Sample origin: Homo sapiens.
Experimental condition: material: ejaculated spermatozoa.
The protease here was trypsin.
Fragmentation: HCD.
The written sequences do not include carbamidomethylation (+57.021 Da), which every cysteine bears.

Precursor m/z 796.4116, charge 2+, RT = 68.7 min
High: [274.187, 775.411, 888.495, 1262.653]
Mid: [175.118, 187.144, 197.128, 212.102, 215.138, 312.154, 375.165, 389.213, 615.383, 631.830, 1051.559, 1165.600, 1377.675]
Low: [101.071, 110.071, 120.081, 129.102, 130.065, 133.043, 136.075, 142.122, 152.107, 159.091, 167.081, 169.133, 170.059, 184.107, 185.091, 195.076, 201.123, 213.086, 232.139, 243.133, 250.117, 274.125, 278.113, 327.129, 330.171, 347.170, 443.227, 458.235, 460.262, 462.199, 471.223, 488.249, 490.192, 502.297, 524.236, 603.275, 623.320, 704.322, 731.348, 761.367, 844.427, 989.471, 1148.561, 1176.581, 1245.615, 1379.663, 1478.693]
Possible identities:
1. LTDPNYLCLLDVR (prob. 99%)
Chemical formula: C70H114N18O22S | Precursor error: +0.7 ppm | Matched intensity: 83% | Backbone bonds with an ion: 11 of 12 | From protein: Serine/threonine/tyrosine-interacting-like protein 1 (STYXL1, Q9Y6J8) | Position in protein: 25-37 | Species: Homo sapiens | Neutral mass: 1590.809 Da
Assignments: 175.118 y1, 274.187 y2, 389.213 y3, 502.297 y4, 615.383 y5, 775.411 y6, 888.495 y7, 1051.559 y8, 1165.600 y9, 1262.653 y10, 631.830 y10^2, 1377.675 y11, 215.138 b2, 704.322 b6, 1245.615 y10-NH3, 623.320 y10-NH3^2, 731.348 y12-NH3^2, 197.128 b2-H2O, 312.154 b3-H2O, 524.236 b5-NH3, 187.144 a2, 184.107 internal PN-CO, 185.091 internal DP-CO, 212.102 internal PN, 213.086 internal DP, 250.117 internal NY-CO, 278.113 internal NY, 327.129 internal DPN, 375.165 internal PNY, 488.249 internal PNYL, 490.192 internal DPNY, 761.367 internal PNYLCL, 133.043 imm C(cam), 136.075 imm Y